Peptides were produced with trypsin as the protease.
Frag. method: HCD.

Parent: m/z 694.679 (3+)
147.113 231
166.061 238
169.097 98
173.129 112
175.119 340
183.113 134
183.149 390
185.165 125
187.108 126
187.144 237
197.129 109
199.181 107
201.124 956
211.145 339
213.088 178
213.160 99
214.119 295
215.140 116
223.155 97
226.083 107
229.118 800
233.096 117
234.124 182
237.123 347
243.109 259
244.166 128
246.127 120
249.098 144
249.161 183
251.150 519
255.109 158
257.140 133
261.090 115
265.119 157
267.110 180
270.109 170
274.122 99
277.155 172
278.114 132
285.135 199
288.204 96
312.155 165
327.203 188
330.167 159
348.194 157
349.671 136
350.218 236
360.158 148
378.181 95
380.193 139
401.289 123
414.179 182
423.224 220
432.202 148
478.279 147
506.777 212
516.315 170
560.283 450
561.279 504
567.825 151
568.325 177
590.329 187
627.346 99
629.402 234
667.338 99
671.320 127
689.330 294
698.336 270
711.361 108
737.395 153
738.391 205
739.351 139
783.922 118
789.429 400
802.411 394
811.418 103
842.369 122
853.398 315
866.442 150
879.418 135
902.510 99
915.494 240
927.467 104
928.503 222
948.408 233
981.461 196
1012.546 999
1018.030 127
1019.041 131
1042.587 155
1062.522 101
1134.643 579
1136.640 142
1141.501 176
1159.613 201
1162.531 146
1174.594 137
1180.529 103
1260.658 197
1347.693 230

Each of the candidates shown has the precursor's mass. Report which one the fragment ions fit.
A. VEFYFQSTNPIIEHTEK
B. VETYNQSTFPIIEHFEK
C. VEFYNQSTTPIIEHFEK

B fits best. Matched b and y fragment ions: 4 for A, 14 for B and 10 for C.

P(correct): 0.99
Assignments: [(147.113, "y1"), (423.224, "y3"), (560.283, "y4"), (689.330, "y5"), (802.411, "y6"), (915.494, "y7"), (1012.546, "y8"), (506.777, "y8^2"), (1159.613, "y9"), (1260.658, "y10"), (1347.693, "y11"), (927.467, "y15^2"), (229.118, "b2"), (330.167, "b3"), (671.320, "y5-18"), (312.155, "b3-18"), (201.124, "a2"), (380.193, "IEH internal"), (414.179, "EHF internal"), (590.329, "PIIEH internal"), (737.395, "PIIEHF internal")]